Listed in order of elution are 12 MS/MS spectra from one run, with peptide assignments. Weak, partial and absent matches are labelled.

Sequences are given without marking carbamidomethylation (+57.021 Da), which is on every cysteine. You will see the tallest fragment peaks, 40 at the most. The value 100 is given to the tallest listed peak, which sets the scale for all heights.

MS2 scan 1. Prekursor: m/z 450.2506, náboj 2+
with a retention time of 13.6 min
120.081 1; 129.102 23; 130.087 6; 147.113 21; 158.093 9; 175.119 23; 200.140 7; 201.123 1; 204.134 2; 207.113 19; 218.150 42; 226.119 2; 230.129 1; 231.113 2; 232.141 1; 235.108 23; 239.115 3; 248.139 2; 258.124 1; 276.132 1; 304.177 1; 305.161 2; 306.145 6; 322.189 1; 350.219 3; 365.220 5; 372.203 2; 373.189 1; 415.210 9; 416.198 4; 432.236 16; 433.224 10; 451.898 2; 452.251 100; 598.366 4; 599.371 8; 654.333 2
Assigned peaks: -
Candidate sequences: not identified
Measured neutral mass: 898.487 Da

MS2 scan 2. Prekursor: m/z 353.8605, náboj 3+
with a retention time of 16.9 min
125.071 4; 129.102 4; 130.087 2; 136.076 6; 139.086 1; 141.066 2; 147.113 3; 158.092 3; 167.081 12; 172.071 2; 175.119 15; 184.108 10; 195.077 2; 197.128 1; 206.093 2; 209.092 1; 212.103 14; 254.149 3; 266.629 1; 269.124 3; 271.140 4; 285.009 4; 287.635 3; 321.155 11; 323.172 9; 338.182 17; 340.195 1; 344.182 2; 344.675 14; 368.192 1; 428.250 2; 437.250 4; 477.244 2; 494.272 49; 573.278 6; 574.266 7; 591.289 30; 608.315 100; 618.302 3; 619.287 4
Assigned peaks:
y1: 147.113
y7 2+: 437.250
y1-H2O: 129.102
y1-NH3: 130.087
y7-H2O 2+: 428.250
Candidate sequences:
  ADEEKQLVK (0.35)
Measured neutral mass: 1058.560 Da

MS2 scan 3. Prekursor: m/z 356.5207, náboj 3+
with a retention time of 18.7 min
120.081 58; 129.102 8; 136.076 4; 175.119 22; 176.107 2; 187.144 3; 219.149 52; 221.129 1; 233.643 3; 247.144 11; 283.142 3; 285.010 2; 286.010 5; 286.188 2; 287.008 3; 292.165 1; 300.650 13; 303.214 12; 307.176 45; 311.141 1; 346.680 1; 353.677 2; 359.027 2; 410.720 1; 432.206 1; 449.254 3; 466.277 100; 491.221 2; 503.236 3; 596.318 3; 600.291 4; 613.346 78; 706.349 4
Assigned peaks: -
Candidate sequences: no reliable match
Measured neutral mass: 1066.540 Da

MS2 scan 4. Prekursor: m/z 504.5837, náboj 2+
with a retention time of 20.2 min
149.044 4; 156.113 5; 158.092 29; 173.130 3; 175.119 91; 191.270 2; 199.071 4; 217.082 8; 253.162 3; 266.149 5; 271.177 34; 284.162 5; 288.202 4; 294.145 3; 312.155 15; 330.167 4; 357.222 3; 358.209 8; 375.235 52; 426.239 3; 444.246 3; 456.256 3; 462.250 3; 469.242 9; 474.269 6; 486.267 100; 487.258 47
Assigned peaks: -
Candidate sequences: not identified
Measured neutral mass: 1007.153 Da

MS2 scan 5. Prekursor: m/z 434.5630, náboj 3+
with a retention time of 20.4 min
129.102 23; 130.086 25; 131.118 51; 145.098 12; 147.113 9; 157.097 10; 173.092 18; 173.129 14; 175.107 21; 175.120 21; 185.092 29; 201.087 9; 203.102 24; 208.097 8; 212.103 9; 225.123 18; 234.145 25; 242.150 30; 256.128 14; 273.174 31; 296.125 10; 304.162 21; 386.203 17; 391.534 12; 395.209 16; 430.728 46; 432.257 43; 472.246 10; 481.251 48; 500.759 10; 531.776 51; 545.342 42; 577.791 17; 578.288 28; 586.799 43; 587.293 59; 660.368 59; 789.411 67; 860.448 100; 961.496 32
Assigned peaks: -
Candidate sequences: no reliable match
Measured neutral mass: 1300.667 Da
A peptide near this m/z would explain some peaks: IQTTAEDIKER (3+, m/z 435.23): y1 175.120, b2 242.150, y2 304.162, y3 432.257, y4 545.342, y5 660.368, y6 789.411, y7 860.448, y8 961.496

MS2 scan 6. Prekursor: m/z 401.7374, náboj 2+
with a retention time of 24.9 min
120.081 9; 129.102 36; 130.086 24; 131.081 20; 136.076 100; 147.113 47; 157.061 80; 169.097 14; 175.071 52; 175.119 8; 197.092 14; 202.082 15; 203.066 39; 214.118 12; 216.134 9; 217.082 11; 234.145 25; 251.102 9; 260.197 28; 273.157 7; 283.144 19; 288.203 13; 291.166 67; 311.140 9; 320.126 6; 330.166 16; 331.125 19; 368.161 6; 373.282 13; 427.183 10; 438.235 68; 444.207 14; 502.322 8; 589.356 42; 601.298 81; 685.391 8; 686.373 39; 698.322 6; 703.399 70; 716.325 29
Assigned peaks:
y1: 147.113
y2: 260.197
y3: 373.282
y4: 502.322
y5: 589.356
y6: 703.399
b2: 214.118
y1-H2O: 129.102
y1-NH3: 130.086
y6-H2O: 685.391
y6-NH3: 686.373
b2-NH3: 197.092
b3-H2O: 283.144
a3: 273.157
int(SEI): 330.166
int(NSE): 331.125
int(NSEI): 444.207
Candidate sequences:
  VNSEILK (0.99)
Modified residues: none; Matched intensity: 38%; Protein: Vitellogenin domain-containing protein (pum2, A0A8C4GTF6); Measured neutral mass: 801.460 Da
Probably mixed in: SDYFGSK (2+, m/z 402.18): b2 203.066, y2 234.145, y3 291.166, y4 438.235, y5 601.298, y6 716.325

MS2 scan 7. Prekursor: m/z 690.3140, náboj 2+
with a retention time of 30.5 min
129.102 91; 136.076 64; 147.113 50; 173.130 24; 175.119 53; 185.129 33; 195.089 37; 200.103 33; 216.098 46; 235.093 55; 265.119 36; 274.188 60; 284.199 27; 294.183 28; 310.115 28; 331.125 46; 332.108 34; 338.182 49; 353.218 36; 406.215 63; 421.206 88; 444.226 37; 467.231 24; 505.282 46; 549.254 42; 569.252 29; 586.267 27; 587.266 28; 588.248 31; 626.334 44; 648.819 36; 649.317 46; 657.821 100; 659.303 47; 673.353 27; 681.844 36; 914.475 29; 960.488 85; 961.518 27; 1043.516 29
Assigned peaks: -
Candidate sequences: not identified
Measured neutral mass: 1378.613 Da

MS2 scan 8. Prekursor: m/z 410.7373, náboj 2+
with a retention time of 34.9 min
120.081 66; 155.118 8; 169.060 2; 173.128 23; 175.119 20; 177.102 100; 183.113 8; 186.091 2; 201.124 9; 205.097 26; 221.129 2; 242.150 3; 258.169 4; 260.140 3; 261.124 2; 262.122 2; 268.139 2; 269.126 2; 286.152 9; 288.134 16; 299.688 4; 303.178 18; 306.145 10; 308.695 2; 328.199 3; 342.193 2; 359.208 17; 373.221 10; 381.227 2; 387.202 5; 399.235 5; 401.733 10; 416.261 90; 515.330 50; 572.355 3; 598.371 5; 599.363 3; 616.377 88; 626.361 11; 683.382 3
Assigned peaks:
y1: 175.119
y2: 303.178
y3: 416.261
y4: 515.330
y4 2+: 258.169
y5: 616.377
y5 2+: 308.695
b2: 205.097
b3: 306.145
y2-NH3: 286.152
y3-NH3: 399.235
y5-H2O: 598.371
y5-H2O 2+: 299.688
y6-H2O 2+: 373.221
b3-H2O: 288.134
b4-H2O: 387.202
a2: 177.102
prec-H2O 2+: 401.733
int(TV-CO): 173.128
int(TV-H2O): 183.113
int(TV): 201.124
int(IQ): 242.150
imm. F: 120.081
Candidate sequences:
  GFTVIQR (0.75)
Measured neutral mass: 819.460 Da

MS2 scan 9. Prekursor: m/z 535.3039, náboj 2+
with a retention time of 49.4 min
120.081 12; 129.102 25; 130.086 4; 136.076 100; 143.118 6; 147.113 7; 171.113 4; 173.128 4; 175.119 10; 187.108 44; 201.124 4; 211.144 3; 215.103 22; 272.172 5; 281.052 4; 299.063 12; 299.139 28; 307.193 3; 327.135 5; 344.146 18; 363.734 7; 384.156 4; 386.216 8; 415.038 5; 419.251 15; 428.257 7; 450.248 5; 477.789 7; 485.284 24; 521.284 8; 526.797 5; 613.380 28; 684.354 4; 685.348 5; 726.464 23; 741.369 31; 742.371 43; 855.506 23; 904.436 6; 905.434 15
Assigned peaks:
y1: 175.119
y2: 272.172
y5 2+: 307.193
b6: 685.348
prec-NH3 2+: 526.797
Candidate sequences:
  KEQADILPR (0.65)
Measured neutral mass: 1068.593 Da
Probably mixed in: YYGYAGAFR (2+, m/z 534.25): b2 327.135, b3 384.156, y4 450.248, y5 521.284, y7 741.369, y8 904.436

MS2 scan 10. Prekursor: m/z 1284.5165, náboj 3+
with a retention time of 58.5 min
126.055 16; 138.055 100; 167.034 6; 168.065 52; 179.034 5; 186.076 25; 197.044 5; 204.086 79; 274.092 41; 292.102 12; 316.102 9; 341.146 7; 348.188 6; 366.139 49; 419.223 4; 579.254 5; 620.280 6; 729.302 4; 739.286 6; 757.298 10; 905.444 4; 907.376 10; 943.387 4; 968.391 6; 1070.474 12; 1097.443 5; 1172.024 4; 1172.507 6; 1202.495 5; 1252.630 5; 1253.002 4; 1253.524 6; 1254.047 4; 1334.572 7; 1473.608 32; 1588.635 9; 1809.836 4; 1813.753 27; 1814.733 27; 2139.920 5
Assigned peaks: -
Candidate sequences: none found
Measured neutral mass: 3850.528 Da

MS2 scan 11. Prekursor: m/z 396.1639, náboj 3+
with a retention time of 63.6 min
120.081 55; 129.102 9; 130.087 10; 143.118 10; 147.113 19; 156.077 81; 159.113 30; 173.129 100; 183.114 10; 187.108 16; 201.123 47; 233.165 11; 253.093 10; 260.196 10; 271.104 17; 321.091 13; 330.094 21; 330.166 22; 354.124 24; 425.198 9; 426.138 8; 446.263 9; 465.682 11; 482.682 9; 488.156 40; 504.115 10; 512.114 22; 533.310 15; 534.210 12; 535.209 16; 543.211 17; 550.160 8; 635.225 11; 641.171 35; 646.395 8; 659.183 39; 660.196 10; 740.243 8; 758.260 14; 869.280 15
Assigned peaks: -
Candidate sequences: unidentified
Measured neutral mass: 1185.470 Da

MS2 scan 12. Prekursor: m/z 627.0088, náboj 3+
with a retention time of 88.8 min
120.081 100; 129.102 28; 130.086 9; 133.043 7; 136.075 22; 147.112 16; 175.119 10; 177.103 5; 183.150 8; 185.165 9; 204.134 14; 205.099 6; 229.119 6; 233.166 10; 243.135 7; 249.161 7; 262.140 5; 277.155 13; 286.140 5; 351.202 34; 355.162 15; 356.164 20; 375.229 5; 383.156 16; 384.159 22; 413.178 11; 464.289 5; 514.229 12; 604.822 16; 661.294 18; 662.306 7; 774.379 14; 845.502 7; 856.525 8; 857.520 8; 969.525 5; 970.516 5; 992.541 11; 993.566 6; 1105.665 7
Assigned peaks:
y3: 413.178
y4: 514.229
y5: 661.294
y6: 774.379
b8: 845.502
b9: 992.541
imm. F: 120.081
Candidate sequences:
  AKQIIFSGFLLFTHQE (0.90)
Modified residues: none; Matched intensity: 32%; Protein: Complement C1q A chain (LOC127371330, A0A8C4GNB7); Measured neutral mass: 1878.005 Da

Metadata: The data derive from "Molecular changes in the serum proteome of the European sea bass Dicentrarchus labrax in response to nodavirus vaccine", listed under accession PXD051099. The material is from Dicentrarchus labrax. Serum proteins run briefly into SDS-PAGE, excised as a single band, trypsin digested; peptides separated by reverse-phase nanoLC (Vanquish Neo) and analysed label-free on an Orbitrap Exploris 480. Sample details: material: blood serum. Digestion: trypsin. Acquired on Orbitrap Exploris 480.